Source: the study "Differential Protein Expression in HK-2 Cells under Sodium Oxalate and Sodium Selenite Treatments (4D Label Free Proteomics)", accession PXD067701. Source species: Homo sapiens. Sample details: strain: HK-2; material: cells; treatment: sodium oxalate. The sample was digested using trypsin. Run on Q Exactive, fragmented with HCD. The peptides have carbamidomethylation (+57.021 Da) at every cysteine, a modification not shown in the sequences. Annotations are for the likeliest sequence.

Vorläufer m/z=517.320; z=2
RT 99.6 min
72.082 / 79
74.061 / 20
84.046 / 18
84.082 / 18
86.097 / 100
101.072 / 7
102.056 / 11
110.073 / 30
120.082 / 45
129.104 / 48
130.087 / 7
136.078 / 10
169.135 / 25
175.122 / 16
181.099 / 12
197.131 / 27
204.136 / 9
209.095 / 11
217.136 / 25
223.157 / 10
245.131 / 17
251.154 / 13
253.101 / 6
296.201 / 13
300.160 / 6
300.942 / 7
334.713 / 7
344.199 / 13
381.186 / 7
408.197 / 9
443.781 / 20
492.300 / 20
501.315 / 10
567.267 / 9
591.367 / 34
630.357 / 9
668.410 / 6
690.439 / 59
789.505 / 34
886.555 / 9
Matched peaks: 72.082 V immonium, 86.097 L/I immonium, 120.082 F immonium, 169.135 int. PV-CO, 175.122 y1+, 197.131 int. PV, 217.136 a2+, 245.131 b2+, 296.201 int. PVV, 344.199 b3+, 443.781 y8++, 492.300 y4+, 591.367 y5+, 690.439 y6+, 789.505 y7+, 886.555 y8+
Peptide matches:
1. FPVVVGFIR (99%)
PTMs: none; Chemical formula: C52H80N12O10; Intensity explained: 64%; Bonds covered: 6 of 8; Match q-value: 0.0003; Protein: Vesicle transport protein GOT1B (GOLT1B, Q9Y3E0); Location: 102-110; Protein's organism: Homo sapiens; Residues the ladder does not order: G6-I8